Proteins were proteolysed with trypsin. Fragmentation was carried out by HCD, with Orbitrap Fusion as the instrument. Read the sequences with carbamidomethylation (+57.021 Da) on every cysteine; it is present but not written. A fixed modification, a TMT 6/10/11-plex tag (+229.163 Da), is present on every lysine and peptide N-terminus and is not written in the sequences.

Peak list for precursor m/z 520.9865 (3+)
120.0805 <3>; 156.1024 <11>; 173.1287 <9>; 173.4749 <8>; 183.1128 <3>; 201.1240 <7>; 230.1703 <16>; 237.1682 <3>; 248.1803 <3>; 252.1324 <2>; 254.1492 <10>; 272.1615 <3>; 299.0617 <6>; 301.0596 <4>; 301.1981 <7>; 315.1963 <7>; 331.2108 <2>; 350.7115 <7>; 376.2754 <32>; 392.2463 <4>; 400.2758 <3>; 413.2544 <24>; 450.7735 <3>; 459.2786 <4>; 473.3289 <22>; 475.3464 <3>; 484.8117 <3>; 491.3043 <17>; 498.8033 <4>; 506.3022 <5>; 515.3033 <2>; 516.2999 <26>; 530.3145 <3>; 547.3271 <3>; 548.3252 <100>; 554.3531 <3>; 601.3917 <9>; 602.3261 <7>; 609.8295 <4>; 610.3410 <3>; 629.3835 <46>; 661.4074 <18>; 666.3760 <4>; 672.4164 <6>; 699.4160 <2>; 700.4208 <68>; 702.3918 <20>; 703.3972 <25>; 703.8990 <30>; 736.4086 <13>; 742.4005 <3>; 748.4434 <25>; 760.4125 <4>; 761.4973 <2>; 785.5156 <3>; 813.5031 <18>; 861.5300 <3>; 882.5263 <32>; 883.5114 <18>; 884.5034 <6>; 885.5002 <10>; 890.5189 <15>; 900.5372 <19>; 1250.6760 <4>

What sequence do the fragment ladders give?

The precursor at m/z 520.9865, charge 3+, has a neutral mass of 1559.938 Da.

y-ion ladder, read starting at the C-terminus, from H2O plus a proton (19.018):
y1 376.2754: +357.2576 = K(+229.16)
y2 491.3043: +115.0289 = D
y3 548.3252: +57.0209 = G
y4 661.4074: +113.0822 = L/I
y5 748.4434: +87.0360 = S
y6 861.5300: +113.0866 = L/I
How far from the last y ion to MH+? 699.41 = a gap, left open

The b ladder begins at 1.007 (a proton) and is read from the N-terminus:
b2 459.2786: +458.2713 = a gap, perhaps Q + T, after taking off the terminal +229.16
b3 516.2999: +57.0213 = G
b4 629.3835: +113.0836 = L/I
b5 700.4208: +71.0373 = A
b6 813.5031: +113.0823 = L/I
b7 900.5372: +87.0341 = S

These singly charged ions give only part of the sequence: [458.2713]GLALSLGDK. L = Leu or Ile.

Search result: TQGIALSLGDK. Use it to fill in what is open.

(+229.16)-TQ accounts for the 458.2713 gap (calc. 458.269).
Whole peptide: calculated 1559.929 Da, measured 1559.938.

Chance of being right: 0.99
Fragment annotation:
internal LS-CO	173.1287
internal LS-H2O	183.1128
internal LS	201.1240
intact tag	230.1703
internal ALS-H2O	254.1492
internal ALS	272.1615
y4^2	331.2108
y1	376.2754
b2	459.2786
y2	491.3043
p-NH3^3	515.3033
b3	516.2999
y3-H2O	530.3145
y3	548.3252
a4	601.3917
b4	629.3835
y4	661.4074
b5	700.4208
y5	748.4434
a6	785.5156
b6	813.5031
y6	861.5300
b7-H2O	882.5263
b7-NH3	883.5114
b7	900.5372